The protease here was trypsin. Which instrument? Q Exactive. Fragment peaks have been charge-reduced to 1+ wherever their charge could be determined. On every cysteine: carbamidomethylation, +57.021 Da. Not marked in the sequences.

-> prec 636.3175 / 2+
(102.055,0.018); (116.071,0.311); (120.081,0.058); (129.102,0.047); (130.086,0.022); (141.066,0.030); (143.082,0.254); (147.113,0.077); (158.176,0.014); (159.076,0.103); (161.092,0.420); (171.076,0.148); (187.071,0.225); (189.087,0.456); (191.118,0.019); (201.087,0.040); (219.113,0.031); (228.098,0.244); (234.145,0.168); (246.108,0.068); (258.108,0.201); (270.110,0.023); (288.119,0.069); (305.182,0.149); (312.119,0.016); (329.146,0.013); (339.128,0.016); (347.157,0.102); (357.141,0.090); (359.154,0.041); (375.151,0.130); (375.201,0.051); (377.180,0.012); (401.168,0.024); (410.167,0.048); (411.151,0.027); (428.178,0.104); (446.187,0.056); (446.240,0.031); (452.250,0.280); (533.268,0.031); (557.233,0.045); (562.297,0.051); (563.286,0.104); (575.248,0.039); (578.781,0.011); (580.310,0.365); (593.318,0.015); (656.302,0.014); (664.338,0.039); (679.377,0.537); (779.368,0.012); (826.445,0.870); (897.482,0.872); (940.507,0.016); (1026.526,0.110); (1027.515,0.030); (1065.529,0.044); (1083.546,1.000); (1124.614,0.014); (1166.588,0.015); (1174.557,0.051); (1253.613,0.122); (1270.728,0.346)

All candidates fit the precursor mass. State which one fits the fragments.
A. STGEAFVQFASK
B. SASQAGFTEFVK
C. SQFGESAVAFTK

Best fit: A
Matched b and y ions by option: 14 for A, 4 for B and 1 for C.

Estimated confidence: secure, 99%
Marked peaks:
* 1083.546 = y(10)
* 897.482 = y(8)
* 826.445 = y(7)
* 679.377 = y(6)
* 189.087 = b(2)
* 161.092 = a(2)
* 580.310 = y(5)
* 452.250 = y(4)
* 228.098 = b(3)-H2O
* 187.071 = internal GE
* 258.108 = internal GEA
* 234.145 = y(2)
* 305.182 = y(3)
* 171.076 = b(2)-H2O
* 375.151 = b(4)
* 1026.526 = y(9)
* 428.178 = b(5)-H2O
* 563.286 = y(5)-NH3
* 159.076 = internal TG
* 347.157 = a(4)
* 357.141 = b(4)-H2O
* 147.113 = y(1)
* 288.119 = internal TGE
* 246.108 = b(3)
* 120.081 = immonium F
* 446.187 = b(5)
* 562.297 = y(5)-H2O
* 375.201 = internal FVQ
* 129.102 = y(1)-H2O
* 1065.529 = y(10)-H2O
* 359.154 = internal TGEA
* 201.087 = internal EA
* 575.248 = b(6)-H2O
* 533.268 = y(10)-H2O 2+
* 446.240 = internal AFVQ
* 219.113 = internal AF
* 141.066 = internal TG-H2O
* 270.110 = internal TGE-H2O
* 130.086 = y(1)-NH3
* 191.118 = internal AF-CO
* 102.055 = immonium E
* 1166.588 = y(11)-H2O